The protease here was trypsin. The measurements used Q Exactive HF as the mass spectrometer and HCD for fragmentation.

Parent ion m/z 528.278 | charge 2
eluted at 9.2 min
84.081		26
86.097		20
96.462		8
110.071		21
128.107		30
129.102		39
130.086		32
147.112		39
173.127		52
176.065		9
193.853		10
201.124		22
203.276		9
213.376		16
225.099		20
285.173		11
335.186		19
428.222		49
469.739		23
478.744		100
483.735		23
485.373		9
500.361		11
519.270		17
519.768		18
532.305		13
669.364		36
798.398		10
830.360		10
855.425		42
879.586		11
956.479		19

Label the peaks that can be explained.
84.081 = K-NH3 immonium, 86.097 = L/I immonium, 110.071 = H immonium, 129.102 = y1-H2O, 130.086 = y1-NH3, 147.112 = y1, 173.127 = a2, 201.124 = b2, 335.186 = y6++, 428.222 = y8++, 469.739 = y9-H2O++, 478.744 = y9++, 519.270 = p-H2O++, 519.768 = p-NH3++, 532.305 = y5, 669.364 = y6, 798.398 = y7, 855.425 = y8, 956.479 = y9

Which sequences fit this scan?
VTGEHNGTIK (0.99)

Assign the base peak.
The m/z 478.744 peak is y9++, meaning the last 9 residues (TGEHNGTIK), charge 2+.